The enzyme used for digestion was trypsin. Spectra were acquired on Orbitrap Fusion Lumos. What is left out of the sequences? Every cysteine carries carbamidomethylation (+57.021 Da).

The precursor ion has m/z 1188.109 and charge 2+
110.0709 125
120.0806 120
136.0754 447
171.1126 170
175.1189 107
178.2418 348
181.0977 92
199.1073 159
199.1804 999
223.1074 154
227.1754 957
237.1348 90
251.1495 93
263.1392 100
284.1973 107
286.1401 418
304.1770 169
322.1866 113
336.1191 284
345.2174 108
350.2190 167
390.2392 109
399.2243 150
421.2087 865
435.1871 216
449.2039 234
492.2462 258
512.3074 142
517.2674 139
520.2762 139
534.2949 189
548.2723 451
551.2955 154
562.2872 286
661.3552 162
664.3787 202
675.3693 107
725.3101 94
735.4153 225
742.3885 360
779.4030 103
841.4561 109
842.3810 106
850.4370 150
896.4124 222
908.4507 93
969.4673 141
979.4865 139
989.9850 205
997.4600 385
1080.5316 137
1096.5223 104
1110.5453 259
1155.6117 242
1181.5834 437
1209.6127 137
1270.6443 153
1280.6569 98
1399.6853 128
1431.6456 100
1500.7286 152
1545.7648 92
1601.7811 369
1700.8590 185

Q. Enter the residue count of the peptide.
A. Its length is 23 residues.

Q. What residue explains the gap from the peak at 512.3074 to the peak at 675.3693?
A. Delta = 163.0619; match: tyrosine (Y) (residue mass 163.0633).

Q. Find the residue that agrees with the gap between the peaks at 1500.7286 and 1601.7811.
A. A gap of 101.0525 fits threonine (T), residue mass 101.0477.

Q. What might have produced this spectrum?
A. IILGDYVTTEDGTGVVHIAPTFG (0.99)

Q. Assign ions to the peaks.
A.
  110.0709 immonium H
  120.0806 immonium F
  136.0754 immonium Y
  171.1126 internal LG
  181.0977 internal PT-H2O
  199.1073 internal PT
  199.1804 a2
  223.1074 y2
  227.1754 b2
  237.1348 internal VH
  251.1495 internal HI
  263.1392 internal YV
  284.1973 internal ILG
  286.1401 internal LGD
  322.1866 internal HIA
  336.1191 internal GDY
  350.2190 internal VHI
  399.2243 internal ILGD
  421.2087 y4
  435.1871 internal GDYV
  449.2039 internal LGDY
  492.2462 y5
  512.3074 b5
  675.3693 b6
  742.3885 y7
  841.4561 y8
  1155.6117 y12
  1270.6443 y13
  1399.6853 y14
  1500.7286 y15
  1601.7811 y16
  1700.8590 y17

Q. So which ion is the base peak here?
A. m/z 199.1804 is labelled a2, which refers to the first 2 residues (II), charge 1+, minus CO.

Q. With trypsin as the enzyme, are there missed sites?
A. No, none.